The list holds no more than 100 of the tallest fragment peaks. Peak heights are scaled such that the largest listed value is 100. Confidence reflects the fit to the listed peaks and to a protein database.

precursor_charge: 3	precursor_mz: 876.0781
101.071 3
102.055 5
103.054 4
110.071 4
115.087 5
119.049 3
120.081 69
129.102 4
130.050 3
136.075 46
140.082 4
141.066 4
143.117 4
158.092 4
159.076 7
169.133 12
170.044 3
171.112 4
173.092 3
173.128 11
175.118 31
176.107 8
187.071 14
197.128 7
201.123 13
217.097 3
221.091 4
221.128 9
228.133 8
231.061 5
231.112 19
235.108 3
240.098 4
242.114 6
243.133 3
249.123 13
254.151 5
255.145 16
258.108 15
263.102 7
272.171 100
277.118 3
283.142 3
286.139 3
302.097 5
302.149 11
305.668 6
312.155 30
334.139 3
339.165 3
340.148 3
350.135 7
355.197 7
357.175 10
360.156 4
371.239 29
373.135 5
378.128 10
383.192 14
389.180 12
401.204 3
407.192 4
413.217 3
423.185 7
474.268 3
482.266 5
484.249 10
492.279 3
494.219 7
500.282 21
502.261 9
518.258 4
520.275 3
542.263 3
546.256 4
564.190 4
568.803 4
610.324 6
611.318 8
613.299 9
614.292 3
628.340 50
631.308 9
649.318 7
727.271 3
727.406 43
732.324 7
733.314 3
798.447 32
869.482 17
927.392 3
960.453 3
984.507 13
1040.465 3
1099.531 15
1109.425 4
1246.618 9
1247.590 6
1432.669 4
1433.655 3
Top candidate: FTASIEPVDAYGEFDDAAVQEVPR
Assignment confidence: 0.99
Elemental formula: C117H172N28O41
Precursor mass error: -4.2 ppm
Bond coverage: 15 of 23
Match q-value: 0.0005
Order not fixed by the main ion series: F1-T2, A3-S4, P7-Y11, G12-F14
Assigned peaks: 175.118 = y1; 272.171 = y2; 371.239 = y3; 500.282 = y4; 628.340 = y5; 727.406 = y6; 798.447 = y7; 869.482 = y8; 984.507 = y9; 1099.531 = y10; 1432.669 = y13; 249.123 = b2; 407.192 = b4; 520.275 = b5; 649.318 = b6; 158.092 = y1-NH3; 255.145 = y2-NH3; 482.266 = y4-H2O; 610.324 = y5-H2O; 611.318 = y5-NH3; 305.668 = y5-H2O 2+; 484.249 = y9-NH3 2+; 231.112 = b2-H2O; 302.149 = b3-H2O; 389.180 = b4-H2O; 502.261 = b5-H2O; 631.308 = b6-H2O; 221.128 = a2; 492.279 = a5; 141.066 = internal AS-H2O; 143.117 = internal AV-CO; 159.076 = internal AS; 169.133 = internal PV-CO; 171.112 = internal AV; 173.092 = internal TA; 173.128 = internal SI-CO; 187.071 = internal DA; 197.128 = internal PV; 201.123 = internal SI; 221.091 = internal YG; 228.133 = internal VQ; 231.061 = internal DD; 235.108 = internal AY; 240.098 = internal QE-H2O; 243.133 = internal IE; 258.108 = internal QE; 263.102 = internal FD; 277.118 = internal EF; 286.139 = internal VDA; 302.097 = internal DDA; 312.155 = internal PVD; 334.139 = internal GEF; 339.165 = internal VQE-H2O; 350.135 = internal DAY; 357.175 = internal VQE; 373.135 = internal DDAA; 378.128 = internal FDD; 383.192 = internal PVDA; 401.204 = internal ASIE; 546.256 = internal PVDAY; 101.071 = imm. Q; 102.055 = imm. E; 120.081 = imm. F; 136.075 = imm. Y

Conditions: Peptides were produced with trypsin as the protease. How were the spectra acquired? On Q Exactive, using HCD.